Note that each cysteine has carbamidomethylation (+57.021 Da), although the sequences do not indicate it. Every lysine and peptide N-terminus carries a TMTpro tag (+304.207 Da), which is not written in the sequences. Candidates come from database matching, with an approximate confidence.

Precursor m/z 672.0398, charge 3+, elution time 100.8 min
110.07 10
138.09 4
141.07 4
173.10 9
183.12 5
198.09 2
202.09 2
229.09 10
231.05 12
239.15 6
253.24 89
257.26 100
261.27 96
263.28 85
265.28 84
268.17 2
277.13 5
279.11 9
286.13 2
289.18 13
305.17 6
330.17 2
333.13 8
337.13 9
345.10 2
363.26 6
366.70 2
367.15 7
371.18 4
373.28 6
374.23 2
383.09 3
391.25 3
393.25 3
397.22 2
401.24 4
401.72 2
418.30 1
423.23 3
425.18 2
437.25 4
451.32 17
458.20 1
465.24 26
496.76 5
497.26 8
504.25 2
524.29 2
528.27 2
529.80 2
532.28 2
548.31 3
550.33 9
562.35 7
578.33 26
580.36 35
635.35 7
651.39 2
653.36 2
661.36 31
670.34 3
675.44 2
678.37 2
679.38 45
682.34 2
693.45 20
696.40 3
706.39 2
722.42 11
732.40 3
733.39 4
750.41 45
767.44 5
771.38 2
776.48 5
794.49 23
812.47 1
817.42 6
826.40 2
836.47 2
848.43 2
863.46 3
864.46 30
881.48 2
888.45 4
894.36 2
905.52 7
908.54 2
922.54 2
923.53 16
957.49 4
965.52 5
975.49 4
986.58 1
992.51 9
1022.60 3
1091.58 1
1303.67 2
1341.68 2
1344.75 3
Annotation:
y1 +K: 451.32
y2 +E: 580.36
y3 +L: 693.45
y4 +T: 794.49
y5 +E: 923.53
y6 +V: 1022.60
b1 +C: 465.24
b2 +I: 578.33
b3 +T: 679.38
b4 +A: 750.41
b5 +N: 864.46
b6 +Q: 992.51
b7 +V: 1091.58
y2-H2O: 562.35
y3-H2O: 675.44
y4-H2O: 776.48
y5-H2O: 905.52
b3-H2O: 661.36
b4-H2O: 732.40
b6-NH3: 975.49
b9-H2O: 1303.67
a1: 437.25
a2: 550.33
a3: 651.39
a4: 722.42
VET internal: 330.17
Sequence: CITANQVETLEK
ID confidence: 0.99
Chemical formula: C74[13C]14H150N18[15N]4O28S
Calculated mass: 2013.1062 Da
Intensity explained: 35%
Bond coverage: 11 of 11
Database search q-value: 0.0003
Protein: Leucine-rich PPR motif-containing protein, mitochondrial (Lrpprc, G3GV47)
Species: Cricetulus griseus
Neutral mass: 2013.098 Da
Stretches of unproven order: none

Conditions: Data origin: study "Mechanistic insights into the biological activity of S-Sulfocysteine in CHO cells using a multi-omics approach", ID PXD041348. Origin (species): Cricetulus griseus. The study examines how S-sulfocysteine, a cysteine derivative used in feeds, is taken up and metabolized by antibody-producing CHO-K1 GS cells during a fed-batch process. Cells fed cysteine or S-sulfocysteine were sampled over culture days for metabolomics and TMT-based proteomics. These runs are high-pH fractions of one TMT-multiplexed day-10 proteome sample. Cell pellets lysed in RIPA, reduced/alkylated, on-bead trypsin digestion (KingFisher), TMTpro 16plex labeling, mixed, high-pH reversed-phase fractionation; nanoLC on Aurora C18 column with timsTOF Pro in DDA-PASEF positive mode. The peptides come from proteins digested with trypsin. MS/MS acquired on timsTOF Pro.